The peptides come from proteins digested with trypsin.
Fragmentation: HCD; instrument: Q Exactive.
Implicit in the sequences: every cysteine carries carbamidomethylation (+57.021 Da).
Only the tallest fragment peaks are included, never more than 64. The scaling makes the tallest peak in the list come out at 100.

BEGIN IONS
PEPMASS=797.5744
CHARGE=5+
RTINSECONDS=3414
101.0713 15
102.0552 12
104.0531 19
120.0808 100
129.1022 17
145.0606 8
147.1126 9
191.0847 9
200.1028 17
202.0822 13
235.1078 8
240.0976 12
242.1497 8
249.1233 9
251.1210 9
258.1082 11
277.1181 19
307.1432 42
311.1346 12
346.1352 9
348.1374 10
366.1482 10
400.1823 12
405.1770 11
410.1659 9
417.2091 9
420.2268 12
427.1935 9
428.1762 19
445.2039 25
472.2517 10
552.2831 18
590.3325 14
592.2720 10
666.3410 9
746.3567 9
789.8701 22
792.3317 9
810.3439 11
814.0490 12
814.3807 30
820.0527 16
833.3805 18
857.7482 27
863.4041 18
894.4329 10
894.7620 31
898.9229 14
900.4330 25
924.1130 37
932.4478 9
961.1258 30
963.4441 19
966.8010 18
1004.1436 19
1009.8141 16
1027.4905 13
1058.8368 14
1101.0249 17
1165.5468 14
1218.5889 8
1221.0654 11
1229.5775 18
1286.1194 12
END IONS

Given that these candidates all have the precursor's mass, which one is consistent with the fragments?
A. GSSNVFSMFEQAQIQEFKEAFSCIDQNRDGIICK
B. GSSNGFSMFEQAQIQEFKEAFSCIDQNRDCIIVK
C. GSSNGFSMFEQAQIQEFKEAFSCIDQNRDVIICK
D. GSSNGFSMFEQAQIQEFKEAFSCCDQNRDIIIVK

(A)

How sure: 99%
Interpreted peaks: Imm-Q (101.0713) | Imm-E (102.0552) | Imm-M (104.0531) | Imm-F (120.0808) | y1-H2O (129.1022) | b2 (145.0606) | y1 (147.1126) | int QA (200.1028) | int SN (202.0822) | int FS (235.1078) | int EQ-H2O (240.0976) | int QI (242.1497) | int FE-CO (249.1233) | int EQ (258.1082) | int FE (277.1181) | y2 (307.1432) | b4 (346.1352) | int FSM-H2O (348.1374) | int FSM (366.1482) | int FEQ (405.1770) | a5 (417.2091) | y3 (420.2268) | b5-H2O (427.1935) | b5-NH3 (428.1762) | b5 (445.2039) | y9++ (552.2831) | y5 (590.3325) | b6 (592.2720) | y11++ (666.3410) | y12++ (746.3567) | y13++ (789.8701) | b8-H2O (792.3317) | b8 (810.3439) | y20+++ (820.0527) | y21+++ (857.7482) | y14++ (863.4041) | y15++ (898.9229) | y22+++ (900.4330) | y23+++ (924.1130) | y16++ (963.4441) | y24+++ (966.8010) | y25+++ (1009.8141) | y17++ (1027.4905) | y26+++ (1058.8368) | y18++ (1101.0249) | y19++ (1165.5468) | y10 (1218.5889) | y20-NH3++ (1221.0654) | y20++ (1229.5775) | y21++ (1286.1194)